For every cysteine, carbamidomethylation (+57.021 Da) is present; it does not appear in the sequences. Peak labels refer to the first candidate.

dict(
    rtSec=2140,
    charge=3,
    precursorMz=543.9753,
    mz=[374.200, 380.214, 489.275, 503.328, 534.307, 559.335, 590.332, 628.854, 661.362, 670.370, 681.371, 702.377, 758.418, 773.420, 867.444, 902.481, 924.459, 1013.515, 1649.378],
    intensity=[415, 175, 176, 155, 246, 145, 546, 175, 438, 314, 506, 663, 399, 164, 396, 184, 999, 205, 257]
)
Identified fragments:
| m/z | ion |
|---|---|
| 559.335 | y4 |
| 773.420 | y6 |
| 902.481 | y7 |
| 628.854 | y10++ |
| 702.377 | y11++ |
| 1013.515 | y8-NH3 |
| 670.370 | y11-CH4SO++ |
Possible peptides: {"IIM[+15.9949]LLQEVDHFKK": "90%"}
Modified residues: oxidation on M3
Calculated monoisotopic mass: 1628.8960 Da
Precursor mass error: +4.9 ppm
Cleavages seen: 5 of 12
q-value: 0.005
Observed mass: 1628.904 Da
Residues whose order the peaks leave open: L4-Q6, V8-D9, H10-K13

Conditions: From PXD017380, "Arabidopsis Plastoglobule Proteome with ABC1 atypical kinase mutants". Origin (species): Arabidopsis thaliana. Experimental condition: strain: Col-0; time: 2.5 weeks growth; medium: soil, 16 hour photoperiod. Protein cleavage by trypsin. Which instrument? Q Exactive.